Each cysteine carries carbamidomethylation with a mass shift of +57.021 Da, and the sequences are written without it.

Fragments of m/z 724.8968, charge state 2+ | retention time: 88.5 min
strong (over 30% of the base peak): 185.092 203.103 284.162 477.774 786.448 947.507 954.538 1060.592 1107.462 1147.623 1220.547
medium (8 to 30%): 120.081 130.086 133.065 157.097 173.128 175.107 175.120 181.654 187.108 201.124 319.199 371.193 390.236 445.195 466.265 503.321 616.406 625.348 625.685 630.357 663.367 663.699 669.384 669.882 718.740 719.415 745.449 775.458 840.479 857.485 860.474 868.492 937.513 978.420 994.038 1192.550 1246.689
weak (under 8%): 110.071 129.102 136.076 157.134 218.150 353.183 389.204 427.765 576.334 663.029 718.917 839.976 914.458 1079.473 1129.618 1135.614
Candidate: TTVSISDELLATAK
Reliability: 99%
PTMs: none
Calculated monoisotopic mass: 1447.7770 Da
Matched intensity: 44%
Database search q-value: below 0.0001
Species: Mycobacterium tuberculosis
Residues whose order the peaks leave open: A13-K14
Peak identities: 947.507 -> y9, 1147.623 -> y11, 185.092 -> b2-H2O, 284.162 -> b3-H2O, 1060.592 -> y10, 203.103 -> b2, 1246.689 -> y12, 371.193 -> b4-H2O, 860.474 -> y8, 390.236 -> y4, 175.107 -> a2, 130.086 -> y1-NH3, 503.321 -> y5, 319.199 -> y3, 201.124 -> y2-NH3, 187.108 -> int. VS, 745.449 -> y7, 616.406 -> y6, 445.195 -> int. ISDE, 129.102 -> y1-H2O, 218.150 -> y2, 389.204 -> b4, 1129.618 -> y11-H2O
Probably mixed in: VFSREDEDELPAGVNELVR (3+, m/z 725.36): 175.120 -> y1, 630.357 -> y5, 786.448 -> y7, 857.485 -> y8, 954.538 -> y9, 978.420 -> b8, 1107.462 -> b9, 1220.547 -> b10

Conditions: Sample species: Mycobacterium tuberculosis H37Rv. Digestion: trypsin. Measured on Orbitrap Eclipse.